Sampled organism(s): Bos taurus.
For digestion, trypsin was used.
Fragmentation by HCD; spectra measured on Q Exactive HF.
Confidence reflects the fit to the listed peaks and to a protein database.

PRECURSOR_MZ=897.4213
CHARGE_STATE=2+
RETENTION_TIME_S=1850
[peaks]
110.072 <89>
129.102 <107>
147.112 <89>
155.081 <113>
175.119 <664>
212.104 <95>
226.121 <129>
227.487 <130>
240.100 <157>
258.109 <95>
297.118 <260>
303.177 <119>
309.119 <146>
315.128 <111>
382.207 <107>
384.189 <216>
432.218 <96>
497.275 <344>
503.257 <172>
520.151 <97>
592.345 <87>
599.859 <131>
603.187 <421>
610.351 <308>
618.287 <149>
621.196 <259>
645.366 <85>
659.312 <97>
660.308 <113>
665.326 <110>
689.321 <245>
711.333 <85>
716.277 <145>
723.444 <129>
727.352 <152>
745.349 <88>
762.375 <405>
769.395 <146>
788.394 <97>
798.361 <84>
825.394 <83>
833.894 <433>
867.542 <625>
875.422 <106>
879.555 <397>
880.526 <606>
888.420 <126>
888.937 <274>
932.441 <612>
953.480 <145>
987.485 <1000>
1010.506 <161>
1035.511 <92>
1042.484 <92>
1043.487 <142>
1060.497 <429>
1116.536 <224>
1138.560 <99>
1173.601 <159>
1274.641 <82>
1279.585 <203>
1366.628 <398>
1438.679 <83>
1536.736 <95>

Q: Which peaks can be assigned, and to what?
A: y1 = 175.119, y5 = 665.326, y6 = 762.375, y8 = 987.485, y9 = 1116.536, y10 = 1279.585, y11 = 1366.628, y13 = 1536.736, b2 = 258.109, b3 = 315.128, y6-NH3 = 745.349, b2-H2O = 240.100, b3-H2O = 297.118, b6-H2O = 660.308, parent-H2O^2 = 888.420

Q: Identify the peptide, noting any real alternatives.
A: EQGLSYEPQPPYTER, secure, 99%

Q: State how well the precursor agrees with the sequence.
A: The calculated m/z comes out at 897.4207, for an error of +0.7 ppm.